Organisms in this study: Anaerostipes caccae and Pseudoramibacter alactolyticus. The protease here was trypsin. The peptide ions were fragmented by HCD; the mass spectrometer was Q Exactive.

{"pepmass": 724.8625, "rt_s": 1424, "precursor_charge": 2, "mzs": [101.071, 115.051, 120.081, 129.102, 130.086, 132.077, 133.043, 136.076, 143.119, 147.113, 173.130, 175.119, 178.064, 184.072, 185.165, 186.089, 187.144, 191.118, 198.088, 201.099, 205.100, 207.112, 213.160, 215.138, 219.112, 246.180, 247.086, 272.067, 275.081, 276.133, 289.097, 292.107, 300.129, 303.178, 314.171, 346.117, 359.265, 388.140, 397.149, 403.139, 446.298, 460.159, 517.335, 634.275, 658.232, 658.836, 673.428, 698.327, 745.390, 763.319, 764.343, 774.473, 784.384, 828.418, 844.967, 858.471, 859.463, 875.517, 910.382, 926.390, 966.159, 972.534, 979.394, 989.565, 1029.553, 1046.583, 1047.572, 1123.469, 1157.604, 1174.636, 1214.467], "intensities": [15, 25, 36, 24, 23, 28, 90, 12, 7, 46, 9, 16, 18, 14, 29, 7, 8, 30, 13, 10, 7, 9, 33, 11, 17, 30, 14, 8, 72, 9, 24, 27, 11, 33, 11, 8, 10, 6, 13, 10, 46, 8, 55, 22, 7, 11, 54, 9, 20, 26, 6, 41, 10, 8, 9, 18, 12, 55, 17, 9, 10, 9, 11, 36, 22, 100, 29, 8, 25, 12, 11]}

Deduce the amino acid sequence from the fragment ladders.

The precursor is at m/z 724.8625, its charge is 2+, and its neutral mass is 1447.710 Da.

y ladder (C-terminus first), start = water + proton (19.018):
y1 147.113: +128.095 = K
y2 246.180: +99.067 = V
y3 359.265: +113.085 = L/I
y4 446.298: +87.033 = S
y5 517.335: +71.037 = A
y ion 673.428: +156.093 = possibly R, or G + V
y ion 774.473: +101.045 = T
y ion 875.517: +101.044 = T
y ion 989.565: +114.048 = N
y ion 1046.583: +57.018 = G
y ion 1174.636: +128.053 = Q
Step from the final y ion to the whole peptide (MH+): 274.08 = possibly C(+57.02) + N

Reading the b ions from the N-terminus, with a proton (1.007) as the start:
b ion 115.051: +114.044 = possibly N, or G + G
b ion 275.081: +160.030 = C(+57.02)
b ion 403.139: +128.058 = Q
b ion 460.159: +57.020 = G

Partial sequence: <gap 114.044>C[Carbamidomethyl]QGNTT<gap 156.093>ASLVK. Mass does not tell L from I, so L stands for either.

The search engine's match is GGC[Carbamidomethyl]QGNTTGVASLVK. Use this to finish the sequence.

114.044 Da is GG, whose residues add up to 114.043.
156.093 Da is GV, whose residues add up to 156.090.
Its calculated mass is 1447.709 Da, and the precursor gives 1447.710.

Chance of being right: 99%
Interpreted peaks:
- Imm-Q, 101.071
- b2, 115.051
- y1-H2O, 129.102
- y1-NH3, 130.086
- Imm-C(cam), 133.043
- y1, 147.113
- LV-CO internal, 185.165
- QG internal, 186.089
- LV internal, 213.160
- y2, 246.180
- a3, 247.086
- b3, 275.081
- C[Carbamidomethyl]Q internal, 289.097
- QGN internal, 300.129
- GC[Carbamidomethyl]Q internal, 346.117
- y3, 359.265
- b4, 403.139
- y4, 446.298
- b5, 460.159
- y5, 517.335
- b7-NH3, 658.232
- y13-H2O²⁺, 658.836
- y7, 673.428
- y8, 774.473
- y9, 875.517
- y10-NH3, 972.534
- y10, 989.565
- y11-NH3, 1029.553
- y11, 1046.583
- y12-NH3, 1157.604
- y12, 1174.636